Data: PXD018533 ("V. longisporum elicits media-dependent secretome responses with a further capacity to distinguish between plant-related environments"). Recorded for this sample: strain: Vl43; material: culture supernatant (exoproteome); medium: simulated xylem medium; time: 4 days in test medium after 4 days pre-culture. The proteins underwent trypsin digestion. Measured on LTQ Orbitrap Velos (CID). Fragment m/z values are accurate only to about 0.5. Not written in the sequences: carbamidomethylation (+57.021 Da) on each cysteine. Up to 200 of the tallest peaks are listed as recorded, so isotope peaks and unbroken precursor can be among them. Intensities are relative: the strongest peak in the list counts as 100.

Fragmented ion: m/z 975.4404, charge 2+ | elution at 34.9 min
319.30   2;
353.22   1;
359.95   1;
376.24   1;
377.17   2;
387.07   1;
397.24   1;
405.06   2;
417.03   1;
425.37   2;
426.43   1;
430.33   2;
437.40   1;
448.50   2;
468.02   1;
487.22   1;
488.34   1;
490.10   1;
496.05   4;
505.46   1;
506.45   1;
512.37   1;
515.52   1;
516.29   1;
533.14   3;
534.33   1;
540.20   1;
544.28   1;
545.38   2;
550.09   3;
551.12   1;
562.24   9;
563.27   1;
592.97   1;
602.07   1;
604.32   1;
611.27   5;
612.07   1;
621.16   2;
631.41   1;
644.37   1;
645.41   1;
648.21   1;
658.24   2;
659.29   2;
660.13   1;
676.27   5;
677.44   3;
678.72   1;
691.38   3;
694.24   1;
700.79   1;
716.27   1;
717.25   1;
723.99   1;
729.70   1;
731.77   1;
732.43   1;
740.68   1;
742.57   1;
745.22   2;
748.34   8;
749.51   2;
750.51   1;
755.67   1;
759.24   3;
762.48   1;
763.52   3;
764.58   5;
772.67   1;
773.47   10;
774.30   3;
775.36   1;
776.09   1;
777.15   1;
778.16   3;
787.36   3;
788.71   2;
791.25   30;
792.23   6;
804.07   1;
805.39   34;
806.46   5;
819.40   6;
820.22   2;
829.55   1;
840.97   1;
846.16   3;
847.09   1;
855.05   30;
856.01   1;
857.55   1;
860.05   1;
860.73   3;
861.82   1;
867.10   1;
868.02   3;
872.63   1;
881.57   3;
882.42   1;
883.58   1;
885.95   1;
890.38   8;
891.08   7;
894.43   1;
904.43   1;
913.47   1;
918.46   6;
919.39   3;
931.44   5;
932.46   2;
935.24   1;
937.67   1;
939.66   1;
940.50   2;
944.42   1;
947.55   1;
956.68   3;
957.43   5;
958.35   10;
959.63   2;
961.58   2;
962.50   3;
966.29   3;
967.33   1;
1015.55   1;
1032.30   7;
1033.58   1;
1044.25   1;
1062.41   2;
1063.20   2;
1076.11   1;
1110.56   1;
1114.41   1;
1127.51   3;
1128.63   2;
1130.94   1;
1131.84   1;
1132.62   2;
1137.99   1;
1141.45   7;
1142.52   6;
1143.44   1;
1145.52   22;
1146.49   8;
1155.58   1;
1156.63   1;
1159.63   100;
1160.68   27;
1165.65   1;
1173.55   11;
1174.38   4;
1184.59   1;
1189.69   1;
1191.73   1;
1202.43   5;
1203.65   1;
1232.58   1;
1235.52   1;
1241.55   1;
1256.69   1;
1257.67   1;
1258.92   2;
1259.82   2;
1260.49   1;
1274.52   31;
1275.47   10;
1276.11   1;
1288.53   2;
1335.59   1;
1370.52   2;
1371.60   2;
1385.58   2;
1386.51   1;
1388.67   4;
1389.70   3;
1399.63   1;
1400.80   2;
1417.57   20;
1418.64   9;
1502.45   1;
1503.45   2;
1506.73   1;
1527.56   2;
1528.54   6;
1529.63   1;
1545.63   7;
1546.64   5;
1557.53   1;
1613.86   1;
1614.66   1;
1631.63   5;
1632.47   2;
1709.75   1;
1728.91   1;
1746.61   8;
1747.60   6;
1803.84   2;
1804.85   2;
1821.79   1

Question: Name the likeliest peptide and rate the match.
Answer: GIAYQE[Methyl]DPSGLGGENEDGK (confidence 0.90)

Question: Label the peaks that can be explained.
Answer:
1159.63: y12
805.39: y8
1274.52: y13
855.05: y16++
791.25: b7
1160.68: y12 isotope
1145.52: b11
1417.57: y14
958.35: b9-NH3 or y10-NH3
773.47: y15++ or b7-H2O
1275.47: y13 isotope
1418.64: y14 isotope
562.24: y5
748.34: y7
890.38: y17++
1746.61: b17
1146.49: b11 isotope
1032.30: b10
1545.63: y15
1141.45: y12-H2O
918.46: y9
1528.54: y15-NH3
1747.60: b17 isotope
792.23: b7 isotope
1202.43: b12
1631.63: b16
676.27: b6
1546.64: y15 isotope
806.46: y8 isotope
1388.67: b14
787.36: y8-H2O
1127.51: b11-H2O
533.14: b5
919.39: y9 isotope
1389.70: b14 isotope
677.44: b6 isotope
691.38: y6
405.06: b4
1062.41: y11
319.30: y3
658.24: b6-H2O
749.51: y7 isotope
1632.47: b16 isotope
1128.63: b11-H2O isotope
563.27: y5 isotope
1529.63: y15-NH3 isotope
534.33: b5 isotope

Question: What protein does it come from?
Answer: 1,3-beta-glucanosyltransferase (BN1708_001148, A0A0G4MHH6), residues 43 to 61; it is shared, with other genes numbering 4.

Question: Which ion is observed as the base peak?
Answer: The ion y12 accounts for m/z 1159.63: the last 12 residues (PSGLGGENEDGK), charge 1+.

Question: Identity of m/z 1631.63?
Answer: m/z 1631.63 represents b16, namely the first 16 residues (GIAYQEDPSGLGGENE), charge 1+.